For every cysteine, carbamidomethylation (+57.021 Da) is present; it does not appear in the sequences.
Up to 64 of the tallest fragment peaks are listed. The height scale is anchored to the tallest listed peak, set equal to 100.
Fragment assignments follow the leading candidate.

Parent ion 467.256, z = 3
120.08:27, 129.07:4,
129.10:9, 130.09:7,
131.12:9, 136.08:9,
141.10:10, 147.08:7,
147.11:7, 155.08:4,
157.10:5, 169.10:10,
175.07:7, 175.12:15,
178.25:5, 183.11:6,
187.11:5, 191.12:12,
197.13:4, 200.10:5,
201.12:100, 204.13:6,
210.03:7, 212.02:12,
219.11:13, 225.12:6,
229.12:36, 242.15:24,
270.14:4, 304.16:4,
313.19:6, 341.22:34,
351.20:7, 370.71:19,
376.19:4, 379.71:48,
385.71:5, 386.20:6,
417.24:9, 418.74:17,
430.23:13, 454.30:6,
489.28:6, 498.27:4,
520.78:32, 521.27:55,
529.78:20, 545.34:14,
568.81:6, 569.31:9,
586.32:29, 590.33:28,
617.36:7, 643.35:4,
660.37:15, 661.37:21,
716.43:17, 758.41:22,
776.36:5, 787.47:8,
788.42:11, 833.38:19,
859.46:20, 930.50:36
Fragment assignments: 175.12 (y1 +R) | 304.16 (y2 +Q[Deamidated]) | 417.24 (y3 +L) | 545.34 (y4 +K) | 660.37 (y5 +D) | 788.42 (y6 +Q) | 859.46 (y7 +A) | 430.23 (y7^2) | 930.50 (y8 +A) | 529.78 (y9^2 +Q) | 586.32 (y10^2 +L) | 229.12 (b2 +DL) | 385.71 (y6-H2O^2) | 386.20 (y6-NH3^2) | 520.78 (y9-H2O^2) | 521.27 (y9-NH3^2) | 201.12 (a2) | 200.10 (internal QA) | 242.15 (internal LQ) | 313.19 (internal LQA)
Proposed sequence: DLLQAAQDKLQ[Deamidated]R
Posterior probability: 99%
Next best: -
Calculated mass: 1398.7467 Da; Intensity explained: 49%; Protein: Laminin subunit beta-2 (LAMB2, P55268); Position in protein: 1740-1751; Organism: Homo sapiens; Measured neutral mass: 1398.746 Da; Order not shown by the fragments: D1-L2

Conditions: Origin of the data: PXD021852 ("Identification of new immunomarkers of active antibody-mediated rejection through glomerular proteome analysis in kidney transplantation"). Sample species: Homo sapiens. Recorded for this sample: material: laser-microdissected glomeruli from FFPE kidney allograft biopsy. The digestion used trypsin. The spectra were recorded on Orbitrap Fusion Lumos.